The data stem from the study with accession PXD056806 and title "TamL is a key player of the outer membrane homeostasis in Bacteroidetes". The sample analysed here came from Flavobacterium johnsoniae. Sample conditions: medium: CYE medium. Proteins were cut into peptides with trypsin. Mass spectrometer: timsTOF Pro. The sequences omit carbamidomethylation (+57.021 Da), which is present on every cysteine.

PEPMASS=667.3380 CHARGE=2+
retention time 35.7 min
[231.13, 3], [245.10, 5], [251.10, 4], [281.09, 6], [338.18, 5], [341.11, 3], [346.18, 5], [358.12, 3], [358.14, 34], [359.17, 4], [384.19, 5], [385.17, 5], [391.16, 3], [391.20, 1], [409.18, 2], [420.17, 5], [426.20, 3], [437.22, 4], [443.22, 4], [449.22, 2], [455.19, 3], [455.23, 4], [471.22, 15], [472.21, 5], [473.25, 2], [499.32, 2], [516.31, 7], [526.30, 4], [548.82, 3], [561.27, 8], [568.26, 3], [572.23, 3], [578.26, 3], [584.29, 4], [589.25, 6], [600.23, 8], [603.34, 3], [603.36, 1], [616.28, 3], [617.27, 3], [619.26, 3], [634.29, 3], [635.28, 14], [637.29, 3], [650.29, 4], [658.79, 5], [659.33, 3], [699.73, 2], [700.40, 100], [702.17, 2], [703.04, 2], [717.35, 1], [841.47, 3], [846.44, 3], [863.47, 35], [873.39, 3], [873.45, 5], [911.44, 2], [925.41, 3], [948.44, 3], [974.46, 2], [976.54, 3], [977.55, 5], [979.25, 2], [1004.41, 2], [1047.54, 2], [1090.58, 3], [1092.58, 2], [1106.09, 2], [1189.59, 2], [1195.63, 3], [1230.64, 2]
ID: DQNLYPSAAQVK, probability 99%
PTMs: none
Formula: C58H92N16O20
Mass error: -4.4 ppm
Bond coverage: 6 of 11
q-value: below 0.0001
Source protein: SusC-like TonB-dependent receptor (Fjoh_2020, A5FIC3)
Residues: 646-657
Precursor neutral mass: 1332.661 Da
Peaks accounted for: y5 = 516.31; y6 = 603.34; y7 = 700.40; y8 = 863.47; y9 = 976.54; y10 = 1090.58; b3 = 358.14; b4 = 471.22; b5 = 634.29; y8-NH3 = 846.44; b3-NH3 = 341.11; b5-H2O = 616.28; a4 = 443.22; int(NLY) = 391.20